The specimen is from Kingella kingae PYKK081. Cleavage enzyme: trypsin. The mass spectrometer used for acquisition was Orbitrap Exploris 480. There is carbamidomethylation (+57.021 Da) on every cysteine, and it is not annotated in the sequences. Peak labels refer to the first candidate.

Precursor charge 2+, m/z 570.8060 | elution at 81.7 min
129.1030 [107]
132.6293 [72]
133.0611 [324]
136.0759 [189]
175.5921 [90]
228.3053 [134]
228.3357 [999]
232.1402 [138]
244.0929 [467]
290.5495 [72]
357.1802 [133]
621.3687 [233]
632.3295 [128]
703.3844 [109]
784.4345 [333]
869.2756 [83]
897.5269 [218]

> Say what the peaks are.
232.1402 [y2 +GR], 621.3687 [y5 +YLI], 784.4345 [y6 +Y], 897.5269 [y7 +L], 244.0929 [b2 +DQ], 357.1802 [b3 +L], 136.0759 [imm. Y]

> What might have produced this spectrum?
#1 DQLYYLIGR: near certain, 99%

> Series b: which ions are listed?
b2 and b3.

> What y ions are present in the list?
y2, y5, y6 and y7.

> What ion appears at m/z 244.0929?
m/z: 244.0929 | Ion: b2 | Description: the first 2 residues (DQ), charge 1+